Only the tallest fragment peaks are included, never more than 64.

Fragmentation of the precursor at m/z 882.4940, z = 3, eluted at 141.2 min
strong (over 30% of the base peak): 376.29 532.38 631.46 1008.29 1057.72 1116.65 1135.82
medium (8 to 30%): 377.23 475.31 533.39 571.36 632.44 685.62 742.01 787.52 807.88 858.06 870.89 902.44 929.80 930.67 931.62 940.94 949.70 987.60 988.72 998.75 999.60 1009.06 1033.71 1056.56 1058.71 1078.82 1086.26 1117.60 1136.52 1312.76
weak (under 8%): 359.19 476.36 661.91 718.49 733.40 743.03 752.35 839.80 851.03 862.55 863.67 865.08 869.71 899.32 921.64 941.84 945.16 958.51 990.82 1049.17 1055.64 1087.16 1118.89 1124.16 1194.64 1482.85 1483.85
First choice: [TMT6plex]-VIMGEEVEPVGLMTGSGVVGVK[TMT6plex]
Match probability: 99%
Mods: a TMT 6/10/11-plex tag on the N-terminus and a TMT 6/10/11-plex tag on K22 | Elemental formula: C111[13C]8H203N25[15N]2O35S2 | Monoisotopic mass: 2644.4585 Da | Precursor error: +0.6 ppm | Intensity explained: 70% | From protein: Multifunctional protein CAD (CAD, P27708) | Location: 1241-1262 | Taxon: Homo sapiens | Neutral mass: 2644.460 Da | Order taken from the database: V1-V7, P9-V10, G15-S16
What each peak is: 359.19 (y1-NH3), 376.29 (y1), 377.23 (y1 M+1), 475.31 (y2), 476.36 (y2 M+1), 532.38 (y3), 533.39 (y3 M+1), 631.46 (y4), 632.44 (y4 M+1), 685.62 (b11++), 742.01 (b12++), 787.52 (y6), 807.88 (b13++), 858.06 (b14++), 929.80 (b16++), 931.62 (y8), 949.70 (b17-H2O++), 958.51 (b17++), 987.60 (b7), 1008.29 (b18++), 1057.72 (b19++), 1086.26 (b20++), 1116.65 (b8), 1117.60 (b8 M+1), 1135.82 (b21++), 1312.76 (b10), 1482.85 (b12), 1483.85 (b12 M+1)

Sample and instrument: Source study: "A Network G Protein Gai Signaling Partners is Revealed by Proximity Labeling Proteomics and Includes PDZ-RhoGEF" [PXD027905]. Taxon: Homo sapiens. The protease used was trypsin. Peptides were fragmented with CID and the spectra were recorded on Orbitrap Fusion. Fragments were measured at unit resolution, so match them within 0.5 m/z.